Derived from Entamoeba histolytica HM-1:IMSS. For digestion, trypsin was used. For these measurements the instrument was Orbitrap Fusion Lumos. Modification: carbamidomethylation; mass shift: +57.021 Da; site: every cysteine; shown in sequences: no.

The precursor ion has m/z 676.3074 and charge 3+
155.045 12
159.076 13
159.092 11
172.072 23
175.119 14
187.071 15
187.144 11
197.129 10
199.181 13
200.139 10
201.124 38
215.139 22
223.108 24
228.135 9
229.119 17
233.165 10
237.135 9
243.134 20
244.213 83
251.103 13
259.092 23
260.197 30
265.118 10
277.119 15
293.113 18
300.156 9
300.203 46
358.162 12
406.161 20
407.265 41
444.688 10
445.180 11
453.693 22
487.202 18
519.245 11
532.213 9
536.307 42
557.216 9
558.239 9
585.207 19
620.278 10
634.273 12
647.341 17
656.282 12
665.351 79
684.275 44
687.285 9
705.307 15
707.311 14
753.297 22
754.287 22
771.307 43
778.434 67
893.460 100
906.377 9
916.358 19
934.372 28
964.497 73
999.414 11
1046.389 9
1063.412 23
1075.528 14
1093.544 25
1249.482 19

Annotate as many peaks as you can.
| m/z | ion |
|---|---|
| 260.197 | y2 |
| 407.265 | y3 |
| 536.307 | y4 |
| 665.351 | y5 |
| 778.434 | y6 |
| 893.460 | y7 |
| 964.497 | y8 |
| 1093.544 | y9 |
| 172.072 | b2 |
| 585.207 | b5 |
| 684.275 | b6 |
| 771.307 | b7 |
| 934.372 | b8 |
| 1063.412 | b9 |
| 532.213 | b9^2 |
| 1249.482 | b11 |
| 647.341 | y5-H2O |
| 1075.528 | y9-H2O |
| 155.045 | b2-NH3 |
| 620.278 | b6-CH4SO |
| 707.311 | b7-CH4SO |
| 753.297 | b7-H2O |
| 754.287 | b7-NH3 |
| 916.358 | b8-H2O |
| 999.414 | b9-CH4SO |
| 1046.389 | b9-NH3 |
| 557.216 | a5 |
| 656.282 | a6 |
| 906.377 | a8 |
| 159.076 | internal-AD-CO |
| 187.071 | internal-AD |
| 201.124 | internal-DL-CO |
| 215.139 | internal-LE-CO |
| 223.108 | internal-SY-CO |
| 229.119 | internal-DL |
| 237.135 | internal-HV |
| 243.134 | internal-LE |
| 251.103 | internal-SY |
| 259.092 | internal-EE |
| 265.118 | internal-YE-CO |
| 277.119 | internal-EF |
| 293.113 | internal-YE |
| 300.156 | internal-ADL |
| 358.162 | internal-DLE |
| 406.161 | internal-EEF |
| 487.202 | internal-DLEE |
| 519.245 | internal-LEEF |

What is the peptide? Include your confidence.
GNM[+15.9949]EHVSYEADLEEFIK (prob. 99%)